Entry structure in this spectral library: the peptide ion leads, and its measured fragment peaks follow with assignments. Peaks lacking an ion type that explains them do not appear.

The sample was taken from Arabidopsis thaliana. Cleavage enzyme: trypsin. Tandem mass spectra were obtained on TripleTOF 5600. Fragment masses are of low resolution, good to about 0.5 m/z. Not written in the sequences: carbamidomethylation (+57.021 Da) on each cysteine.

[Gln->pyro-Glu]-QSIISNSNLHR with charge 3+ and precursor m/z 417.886
110.1 <0.866> immonium H
175.1 <0.567> y1
199.1 <1.000> b2
295.2 <0.204> b3-NH3 or y2-NH3
312.2 <0.246> y2 or b3
425.3 <0.391> y3 or b4
740.4 <0.070> y6
Confidence: 0.99